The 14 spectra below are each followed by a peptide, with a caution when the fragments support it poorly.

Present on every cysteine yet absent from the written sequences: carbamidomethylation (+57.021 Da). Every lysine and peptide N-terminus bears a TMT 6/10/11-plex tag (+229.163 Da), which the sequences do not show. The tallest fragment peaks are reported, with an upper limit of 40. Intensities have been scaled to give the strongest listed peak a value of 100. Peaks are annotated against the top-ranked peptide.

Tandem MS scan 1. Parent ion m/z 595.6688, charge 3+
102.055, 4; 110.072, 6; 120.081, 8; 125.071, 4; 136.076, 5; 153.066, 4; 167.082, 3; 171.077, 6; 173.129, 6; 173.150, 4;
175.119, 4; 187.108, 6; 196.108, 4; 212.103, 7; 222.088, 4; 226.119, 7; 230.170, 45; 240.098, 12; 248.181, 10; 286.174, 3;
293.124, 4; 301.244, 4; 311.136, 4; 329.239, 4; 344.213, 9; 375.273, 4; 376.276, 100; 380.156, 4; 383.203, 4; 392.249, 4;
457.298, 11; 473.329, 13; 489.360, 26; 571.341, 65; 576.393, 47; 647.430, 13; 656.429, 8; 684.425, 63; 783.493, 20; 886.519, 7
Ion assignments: 187.11 -> int(VS); 230.17 -> tag ion; 344.21 -> b1+; 376.28 -> y1+; 457.30 -> b2+; 489.36 -> y2+; 571.34 -> b3+; 576.39 -> y3+; 647.43 -> y4+; 656.43 -> a4+; 684.43 -> b4+; 783.49 -> b5+
Potential peptides:
  NLNLVSS[Phospho]TASIK, probability 45%
  NLNLVS[Phospho]STASIK, probability 40%
  NLNLVSST[Phospho]ASIK, probability 10%
These differ only in where the modification sits.
Taxon: Homo sapiens

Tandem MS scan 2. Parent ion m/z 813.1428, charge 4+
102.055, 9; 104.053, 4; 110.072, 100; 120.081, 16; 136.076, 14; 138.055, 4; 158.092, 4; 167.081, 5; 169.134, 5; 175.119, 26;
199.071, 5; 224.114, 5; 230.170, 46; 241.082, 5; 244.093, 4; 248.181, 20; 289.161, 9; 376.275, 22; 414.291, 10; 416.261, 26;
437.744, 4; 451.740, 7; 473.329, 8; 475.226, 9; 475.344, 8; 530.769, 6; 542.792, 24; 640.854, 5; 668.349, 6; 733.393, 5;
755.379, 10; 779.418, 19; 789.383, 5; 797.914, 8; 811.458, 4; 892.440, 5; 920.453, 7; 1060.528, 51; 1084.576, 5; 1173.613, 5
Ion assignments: 102.06 -> imm(E); 104.05 -> imm(M); 110.07 -> imm(H); 158.09 -> y1-NH3+; 175.12 -> y1+; 230.17 -> tag ion; 244.09 -> int(NE); 416.26 -> y3+; 451.74 -> b5++; 530.77 -> y9++; 542.79 -> b7-H3PO4++; 640.85 -> b9-H3PO4++; 668.35 -> y5+; 733.39 -> b11-H3PO4++; 755.38 -> y6+; 797.91 -> b12-H3PO4++; 892.44 -> y7+; 920.45 -> b14-H3PO4++; 1060.53 -> y9+; 1084.58 -> b7-H3PO4+; 1173.61 -> y10+
Potential peptides:
  RLNECIS[Phospho]PVANEMNHLPAHSHDLQR isolated at M+2, probability 98%
Bond coverage: 8 of 24
Taxon: Homo sapiens

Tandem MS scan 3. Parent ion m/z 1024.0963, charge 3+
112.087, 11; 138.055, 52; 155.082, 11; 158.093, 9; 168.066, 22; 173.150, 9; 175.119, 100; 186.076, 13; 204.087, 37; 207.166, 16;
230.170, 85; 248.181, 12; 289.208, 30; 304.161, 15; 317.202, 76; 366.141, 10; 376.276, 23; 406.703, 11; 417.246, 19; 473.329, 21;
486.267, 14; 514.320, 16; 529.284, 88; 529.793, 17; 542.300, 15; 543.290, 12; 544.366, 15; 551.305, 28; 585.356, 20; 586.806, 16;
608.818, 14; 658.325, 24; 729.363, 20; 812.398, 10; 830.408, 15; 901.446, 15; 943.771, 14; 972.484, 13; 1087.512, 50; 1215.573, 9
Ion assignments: no assignments
Potential peptides: not identified

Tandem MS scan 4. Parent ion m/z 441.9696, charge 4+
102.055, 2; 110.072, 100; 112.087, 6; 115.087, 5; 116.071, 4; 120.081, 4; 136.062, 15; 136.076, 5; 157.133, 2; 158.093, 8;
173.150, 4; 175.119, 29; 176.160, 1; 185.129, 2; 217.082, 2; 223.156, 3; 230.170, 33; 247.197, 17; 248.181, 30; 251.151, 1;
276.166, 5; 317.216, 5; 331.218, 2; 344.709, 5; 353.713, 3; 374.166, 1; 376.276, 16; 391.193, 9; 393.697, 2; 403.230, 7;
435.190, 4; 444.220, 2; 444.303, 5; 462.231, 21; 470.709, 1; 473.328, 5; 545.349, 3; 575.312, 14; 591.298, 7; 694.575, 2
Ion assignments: 102.06 -> imm(E); 110.07 -> imm(H); 112.09 -> imm(R-NH3); 157.13 -> int(AL-CO); 158.09 -> y1-NH3+; 175.12 -> y1+; 185.13 -> int(AL); 217.08 -> int(SE); 223.16 -> int(LH-CO); 230.17 -> tag ion; 251.15 -> int(LH); 374.17 -> y3-NH3+; 391.19 -> y3+; 435.19 -> b5++; 444.22 -> y4-H2O+; 462.23 -> y4+; 470.71 -> b6++; 575.31 -> y5+
Potential peptides:
  SRS[Phospho]DNALHLASER, probability 65%
  S[Phospho]RSDNALHLASER, probability 35%
These differ only in where the modification sits.
Taxon: Homo sapiens

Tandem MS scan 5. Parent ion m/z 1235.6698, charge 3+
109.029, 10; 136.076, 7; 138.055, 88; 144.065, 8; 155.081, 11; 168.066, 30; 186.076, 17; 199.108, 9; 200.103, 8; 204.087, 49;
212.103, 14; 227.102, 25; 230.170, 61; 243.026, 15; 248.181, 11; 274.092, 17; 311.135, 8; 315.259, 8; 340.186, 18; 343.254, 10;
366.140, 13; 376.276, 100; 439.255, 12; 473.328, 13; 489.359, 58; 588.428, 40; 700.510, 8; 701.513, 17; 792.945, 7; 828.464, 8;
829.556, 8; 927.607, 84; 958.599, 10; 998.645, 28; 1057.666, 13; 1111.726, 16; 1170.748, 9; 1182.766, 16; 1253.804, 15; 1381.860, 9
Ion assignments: 199.11 -> int(PE-CO); 200.10 -> int(QA); 227.10 -> int(PE); 230.17 -> tag ion; 315.26 -> a1+; 340.19 -> int(PEI); 343.25 -> b1+; 376.28 -> y1+; 439.26 -> int(PEIV); 489.36 -> y2+; 588.43 -> y3+; 700.51 -> b2+; 701.51 -> y4+; 792.95 -> b10-H3PO4++; 828.46 -> b11-H3PO4++; 829.56 -> b3+; 927.61 -> y6+; 958.60 -> b4+; 998.65 -> y7+; 1057.67 -> b5+; 1111.73 -> y8+; 1170.75 -> b6+; 1182.77 -> y9+; 1253.80 -> y10+; 1381.86 -> y12+
Potential peptides:
  IKEEVLS[Phospho]ESEAENQQAGAAALAPEIVIK, probability 60%
  IKEEVLSES[Phospho]EAENQQAGAAALAPEIVIK, probability 40%
These differ only in where the modification sits.
Taxon: Homo sapiens

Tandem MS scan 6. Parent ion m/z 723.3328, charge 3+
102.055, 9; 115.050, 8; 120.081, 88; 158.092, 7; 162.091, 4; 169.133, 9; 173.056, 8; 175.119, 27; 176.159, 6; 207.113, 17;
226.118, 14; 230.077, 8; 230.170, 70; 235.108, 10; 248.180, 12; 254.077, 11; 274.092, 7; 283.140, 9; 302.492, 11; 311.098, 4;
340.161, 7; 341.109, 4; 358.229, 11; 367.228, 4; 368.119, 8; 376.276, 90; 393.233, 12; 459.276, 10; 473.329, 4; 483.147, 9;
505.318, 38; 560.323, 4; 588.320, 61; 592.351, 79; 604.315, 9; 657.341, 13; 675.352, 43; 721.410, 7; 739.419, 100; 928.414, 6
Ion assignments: 102.06 -> imm(E); 115.05 -> int(GG); 120.08 -> imm(F); 173.06 -> int(DG); 207.11 -> int(FS-CO); 230.08 -> int(DGG); 230.17 -> tag ion; 235.11 -> int(FS); 358.23 -> b1+; 376.28 -> y1+; 459.28 -> b2+; 505.32 -> y2+; 560.32 -> a3+; 588.32 -> b3+; 592.35 -> y3+; 657.34 -> b4-H2O+; 675.35 -> b4+; 721.41 -> y4-H2O+; 739.42 -> y4+
Potential peptides:
  QTESSS[Phospho]DGGDGVFSEK, probability 60%
  QTESS[Phospho]SDGGDGVFSEK, probability 35%
These differ only in where the modification sits.
Taxon: Homo sapiens

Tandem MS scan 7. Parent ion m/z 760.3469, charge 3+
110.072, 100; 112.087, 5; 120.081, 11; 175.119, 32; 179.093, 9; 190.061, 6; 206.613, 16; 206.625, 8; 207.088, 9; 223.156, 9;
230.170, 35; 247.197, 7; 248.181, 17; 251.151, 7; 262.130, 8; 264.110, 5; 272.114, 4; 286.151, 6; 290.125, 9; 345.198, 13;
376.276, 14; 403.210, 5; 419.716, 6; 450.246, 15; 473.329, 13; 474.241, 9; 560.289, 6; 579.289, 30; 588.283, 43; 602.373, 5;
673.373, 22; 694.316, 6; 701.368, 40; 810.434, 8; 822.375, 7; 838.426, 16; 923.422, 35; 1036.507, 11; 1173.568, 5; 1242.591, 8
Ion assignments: 110.07 -> imm(H); 112.09 -> imm(R-NH3); 120.08 -> imm(F); 175.12 -> y1+; 223.16 -> int(IH-CO); 230.17 -> tag ion; 251.15 -> int(IH); 286.15 -> y2-NH3+; 345.20 -> b1+; 419.72 -> b5++; 450.25 -> y3+; 474.24 -> b2+; 560.29 -> a3+; 579.29 -> y4+; 588.28 -> b3+; 673.37 -> a4+; 694.32 -> y5+; 701.37 -> b4+; 810.43 -> a5+; 822.38 -> y6+; 838.43 -> b5+; 923.42 -> y7+; 1036.51 -> y8+; 1173.57 -> y9+; 1242.59 -> y10-H3PO4+
Potential peptides:
  DENIHTS[Phospho]HITQDEFQR, probability 90%
  DENIHT[Phospho]SHITQDEFQR, probability 10%
These differ only in where the modification sits.
Bond coverage: 13 of 15
Taxon: Homo sapiens

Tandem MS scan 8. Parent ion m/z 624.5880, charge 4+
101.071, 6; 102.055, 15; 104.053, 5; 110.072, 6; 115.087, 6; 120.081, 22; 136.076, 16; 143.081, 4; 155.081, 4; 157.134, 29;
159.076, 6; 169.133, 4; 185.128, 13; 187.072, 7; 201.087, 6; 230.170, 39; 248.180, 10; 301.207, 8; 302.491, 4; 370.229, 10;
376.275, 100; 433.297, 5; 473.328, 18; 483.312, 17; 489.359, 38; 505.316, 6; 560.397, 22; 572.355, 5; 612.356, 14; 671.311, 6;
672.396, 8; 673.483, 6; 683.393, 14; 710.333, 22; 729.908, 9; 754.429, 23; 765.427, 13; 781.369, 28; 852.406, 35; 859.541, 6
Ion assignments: 101.07 -> imm(Q); 102.06 -> imm(E); 115.09 -> int(AA-CO); 143.08 -> int(AA); 157.13 -> int(AI-CO); 159.08 -> int(AD-CO); 185.13 -> int(AI); 187.07 -> int(AD); 201.09 -> int(EA); 230.17 -> tag ion; 301.21 -> b1+; 370.23 -> b2-H3PO4+; 376.28 -> y1+; 483.31 -> b3-H3PO4+; 489.36 -> y2+; 560.40 -> y3+; 572.36 -> y8++; 612.36 -> b4-H3PO4+; 672.40 -> y10++; 673.48 -> y4+; 683.39 -> b5-H3PO4+; 710.33 -> b4+; 729.91 -> y11++; 754.43 -> b6-H3PO4+; 765.43 -> y12++; 781.37 -> b5+; 852.41 -> b6+; 859.54 -> y6+
Potential peptides:
  AS[Phospho]LEAAIADAEQRGELAIK isolated at M+1, probability 99%
Bond coverage: 13 of 18
Taxon: Homo sapiens

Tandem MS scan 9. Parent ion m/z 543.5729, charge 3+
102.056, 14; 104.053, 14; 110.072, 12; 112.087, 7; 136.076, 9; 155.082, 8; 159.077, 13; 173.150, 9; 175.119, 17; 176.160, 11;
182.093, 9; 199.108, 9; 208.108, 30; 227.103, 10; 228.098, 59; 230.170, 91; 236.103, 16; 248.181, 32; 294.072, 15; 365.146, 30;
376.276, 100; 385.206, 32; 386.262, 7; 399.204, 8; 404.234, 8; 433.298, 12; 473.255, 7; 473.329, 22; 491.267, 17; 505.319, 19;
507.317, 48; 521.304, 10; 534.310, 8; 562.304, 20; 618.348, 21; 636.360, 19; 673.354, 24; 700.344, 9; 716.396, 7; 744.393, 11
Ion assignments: 102.06 -> imm(E); 104.05 -> imm(M); 230.17 -> tag ion; 376.28 -> y1+; 404.23 -> b2+; 473.26 -> b3-H2O+; 491.27 -> b3+; 507.32 -> y2+; 534.31 -> a4+; 562.30 -> b4+; 618.35 -> y3-H2O+; 636.36 -> y3+
Potential peptides:
  SSSAS[Phospho]S[Phospho]PEMK, probability 98%
Bond coverage: 6 of 9
Taxon: Homo sapiens

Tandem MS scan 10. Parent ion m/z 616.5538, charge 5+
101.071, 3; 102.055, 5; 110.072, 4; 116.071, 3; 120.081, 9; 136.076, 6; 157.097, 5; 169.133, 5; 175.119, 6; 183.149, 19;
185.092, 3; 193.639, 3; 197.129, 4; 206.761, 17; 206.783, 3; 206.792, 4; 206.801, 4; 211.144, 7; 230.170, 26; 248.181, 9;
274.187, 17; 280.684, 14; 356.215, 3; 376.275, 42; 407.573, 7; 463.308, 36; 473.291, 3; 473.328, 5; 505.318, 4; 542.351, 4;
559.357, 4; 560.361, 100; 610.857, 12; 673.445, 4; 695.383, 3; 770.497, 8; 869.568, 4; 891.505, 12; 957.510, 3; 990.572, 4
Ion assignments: no assignments
Potential peptides: unassigned

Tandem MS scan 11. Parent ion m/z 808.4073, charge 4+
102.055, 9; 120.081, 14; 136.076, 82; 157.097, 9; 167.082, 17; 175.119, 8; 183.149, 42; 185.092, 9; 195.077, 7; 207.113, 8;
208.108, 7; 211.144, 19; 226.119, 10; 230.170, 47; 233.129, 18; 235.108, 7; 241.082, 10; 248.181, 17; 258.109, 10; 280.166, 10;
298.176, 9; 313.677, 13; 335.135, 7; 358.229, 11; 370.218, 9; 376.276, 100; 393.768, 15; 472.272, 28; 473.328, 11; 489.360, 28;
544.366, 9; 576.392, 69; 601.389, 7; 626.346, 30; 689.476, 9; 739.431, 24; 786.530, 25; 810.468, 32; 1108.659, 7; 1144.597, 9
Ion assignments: no assignments
Potential peptides: none found

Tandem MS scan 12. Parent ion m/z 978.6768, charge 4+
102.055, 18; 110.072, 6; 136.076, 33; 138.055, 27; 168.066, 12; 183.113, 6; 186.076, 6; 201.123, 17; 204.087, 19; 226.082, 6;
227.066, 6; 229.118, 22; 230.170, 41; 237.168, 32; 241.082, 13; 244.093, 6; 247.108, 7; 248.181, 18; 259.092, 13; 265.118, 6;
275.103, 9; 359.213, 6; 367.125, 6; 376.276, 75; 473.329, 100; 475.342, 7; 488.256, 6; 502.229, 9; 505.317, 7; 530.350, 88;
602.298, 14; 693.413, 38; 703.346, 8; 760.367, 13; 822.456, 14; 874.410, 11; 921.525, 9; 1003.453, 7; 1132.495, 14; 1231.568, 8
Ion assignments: no assignments
Potential peptides: unidentified

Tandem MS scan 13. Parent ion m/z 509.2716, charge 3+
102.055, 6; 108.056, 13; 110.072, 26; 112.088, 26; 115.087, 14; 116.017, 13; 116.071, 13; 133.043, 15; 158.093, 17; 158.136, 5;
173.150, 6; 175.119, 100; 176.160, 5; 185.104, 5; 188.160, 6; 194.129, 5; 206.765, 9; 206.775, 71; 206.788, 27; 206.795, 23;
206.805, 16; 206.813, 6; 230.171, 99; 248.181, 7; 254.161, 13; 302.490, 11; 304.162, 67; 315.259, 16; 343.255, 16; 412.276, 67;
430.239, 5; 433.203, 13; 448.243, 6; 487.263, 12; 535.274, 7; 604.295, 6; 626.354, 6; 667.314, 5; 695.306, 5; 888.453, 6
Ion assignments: 102.06 -> imm(E); 112.09 -> imm(R-NH3); 158.09 -> y1-NH3+; 175.12 -> y1+; 230.17 -> tag ion; 304.16 -> y2+; 315.26 -> a1+; 343.26 -> b1+; 412.28 -> b2-H3PO4+; 433.20 -> y3+
Potential peptides:
  IS[Phospho]PKEEER, probability 99%
Bond coverage: 4 of 7
Taxon: Homo sapiens

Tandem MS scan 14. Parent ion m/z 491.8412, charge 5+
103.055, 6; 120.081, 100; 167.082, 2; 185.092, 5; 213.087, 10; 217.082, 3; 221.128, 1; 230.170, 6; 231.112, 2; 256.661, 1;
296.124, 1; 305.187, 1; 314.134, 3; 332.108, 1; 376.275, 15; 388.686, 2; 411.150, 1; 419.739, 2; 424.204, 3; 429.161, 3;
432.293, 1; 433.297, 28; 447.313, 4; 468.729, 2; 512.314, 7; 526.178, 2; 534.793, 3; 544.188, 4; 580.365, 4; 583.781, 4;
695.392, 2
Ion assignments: no assignments
Potential peptides: no confident match

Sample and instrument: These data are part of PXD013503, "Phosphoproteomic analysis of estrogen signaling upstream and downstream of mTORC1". This sample is of Homo sapiens origin. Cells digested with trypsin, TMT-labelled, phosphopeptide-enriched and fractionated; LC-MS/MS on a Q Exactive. MS/MS acquired on Q Exactive.